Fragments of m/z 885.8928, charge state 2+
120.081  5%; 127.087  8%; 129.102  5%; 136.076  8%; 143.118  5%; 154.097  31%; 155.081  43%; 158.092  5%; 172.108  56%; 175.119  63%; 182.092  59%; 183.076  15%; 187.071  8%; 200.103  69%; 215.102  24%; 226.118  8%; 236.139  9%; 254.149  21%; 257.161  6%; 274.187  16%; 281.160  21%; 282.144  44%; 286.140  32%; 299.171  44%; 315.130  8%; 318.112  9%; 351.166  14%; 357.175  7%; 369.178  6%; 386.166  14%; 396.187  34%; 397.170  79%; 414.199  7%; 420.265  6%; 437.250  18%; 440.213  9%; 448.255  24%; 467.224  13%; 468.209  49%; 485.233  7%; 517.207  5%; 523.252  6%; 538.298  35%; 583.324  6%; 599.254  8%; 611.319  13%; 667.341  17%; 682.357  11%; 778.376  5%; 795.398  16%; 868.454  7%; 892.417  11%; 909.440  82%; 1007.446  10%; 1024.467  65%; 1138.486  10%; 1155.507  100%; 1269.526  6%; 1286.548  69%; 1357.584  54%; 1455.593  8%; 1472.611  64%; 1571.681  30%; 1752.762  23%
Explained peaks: 1155.507 (y9), 909.440 (y7), 397.170 (b4-NH3), 1286.548 (y10), 200.103 (b2), 1024.467 (y8), 1472.611 (y12), 175.119 (y1), 182.092 (b2-H2O), 172.108 (a2), 1357.584 (y11), 468.209 (b5-NH3), 299.171 (b3), 282.144 (b3-NH3), 538.298 (y4), 396.187 (b4-H2O), 286.140 (internal AVD), 1571.681 (y13), 215.102 (internal VD), 281.160 (b3-H2O), 437.250 (y3), 667.341 (y5), 274.187 (y2), 795.398 (y6), 183.076 (b2-NH3), 467.224 (b5-H2O), 892.417 (y7-NH3), 1138.486 (y9-NH3), 1007.446 (y8-NH3), 318.112 (internal DAM), 136.076 (imm. Y), 1455.593 (y12-NH3), 599.254 (b6-NH3), 187.071 (internal DA), 414.199 (b4), 485.233 (b5), 357.175 (internal AVDA), 1269.526 (y10-NH3), 257.161 (y2-NH3), 158.092 (y1-NH3), 778.376 (y6-NH3)
Hits:
* QAVDAMMDNQETYVR [0.99]
Precursor mass error: -0.1 ppm
Backbone bonds with an ion: 13 of 14
Neutral mass: 1769.771 Da

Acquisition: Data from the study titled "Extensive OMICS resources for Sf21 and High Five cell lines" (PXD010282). The study's record names Spodoptera frugiperda and Trichoplusia ni. Conditions of this sample: strain: Sf21; material: cells; extract: tryptic peptides, high pH reversed-phase prefractionated; method: MaxQuant Andromeda peak list, HCD FTMS. Peptides were produced with trypsin as the protease. Multiply charged fragments may be listed at their singly charged m/z, since the data were charge-deconvoluted.